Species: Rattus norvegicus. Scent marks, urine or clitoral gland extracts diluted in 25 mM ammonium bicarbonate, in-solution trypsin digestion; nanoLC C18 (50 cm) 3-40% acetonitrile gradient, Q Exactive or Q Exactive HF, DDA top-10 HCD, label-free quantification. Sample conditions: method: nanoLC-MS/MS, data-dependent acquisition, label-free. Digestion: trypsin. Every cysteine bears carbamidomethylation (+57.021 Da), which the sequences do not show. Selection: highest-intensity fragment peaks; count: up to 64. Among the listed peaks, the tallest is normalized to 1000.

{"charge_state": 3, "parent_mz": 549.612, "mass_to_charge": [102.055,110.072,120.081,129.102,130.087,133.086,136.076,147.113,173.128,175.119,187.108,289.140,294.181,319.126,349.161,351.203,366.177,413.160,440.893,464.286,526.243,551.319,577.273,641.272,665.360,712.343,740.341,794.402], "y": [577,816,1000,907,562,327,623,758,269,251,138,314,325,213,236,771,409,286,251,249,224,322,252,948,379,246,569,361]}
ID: M(+15.99)QHIDVLENSLGFK
Match confidence: confident
Molecular formula: C72H115N19O23S
Monoisotopic mass: 1645.8134 Da
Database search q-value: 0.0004
Measured neutral mass: 1645.814 Da
What each peak is: 147.113 y1, 294.181 y2, 351.203 y3, 464.286 y4, 551.319 y5, 665.360 y6, 794.402 y7, 413.160 b3, 526.243 b4, 641.272 b5, 740.341 b6, 129.102 y1-H2O, 130.087 y1-NH3, 349.161 b3-CH4SO, 577.273 b5-CH4SO, 712.343 a6, 366.177 internal HID, 102.055 imm. E, 110.072 imm. H, 120.081 imm. F